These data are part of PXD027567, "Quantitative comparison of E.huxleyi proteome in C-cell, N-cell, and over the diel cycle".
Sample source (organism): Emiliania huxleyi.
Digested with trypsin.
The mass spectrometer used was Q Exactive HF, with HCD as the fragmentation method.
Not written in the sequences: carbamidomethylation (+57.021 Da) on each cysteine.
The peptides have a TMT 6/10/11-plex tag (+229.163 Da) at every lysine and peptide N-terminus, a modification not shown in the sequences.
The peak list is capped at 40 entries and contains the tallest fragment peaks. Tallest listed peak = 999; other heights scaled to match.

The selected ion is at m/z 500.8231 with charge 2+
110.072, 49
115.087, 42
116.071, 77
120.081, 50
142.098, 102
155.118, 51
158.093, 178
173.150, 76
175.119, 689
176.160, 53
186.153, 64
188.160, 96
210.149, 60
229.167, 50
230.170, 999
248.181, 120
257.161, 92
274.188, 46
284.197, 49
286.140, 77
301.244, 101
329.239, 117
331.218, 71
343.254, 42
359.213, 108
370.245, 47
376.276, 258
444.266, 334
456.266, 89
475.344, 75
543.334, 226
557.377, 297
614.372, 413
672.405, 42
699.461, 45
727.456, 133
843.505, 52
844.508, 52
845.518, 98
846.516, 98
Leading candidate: VDVALVR, probability 99%
Molecular formula: C42[13C]4H82N11[15N]O12
Theoretical neutral mass: 999.6280 Da
Precursor mass error: +3.7 ppm
Intensity explained: 68%
Precursor neutral mass: 999.632 Da
Ion assignments:
| m/z | ion |
|---|---|
| 158.09 | y1-NH3 |
| 175.12 | y1 |
| 230.17 | whole tag |
| 257.16 | y2-NH3 |
| 274.19 | y2 |
| 284.20 | internal-VAL |
| 286.14 | internal-DVA |
| 301.24 | a1 |
| 329.24 | b1 |
| 370.25 | y3-NH3 |
| 444.27 | b2 |
| 543.33 | b3 |
| 557.38 | y5 |
| 614.37 | b4 |
| 672.41 | y6 |
| 699.46 | a5 |
| 727.46 | b5 |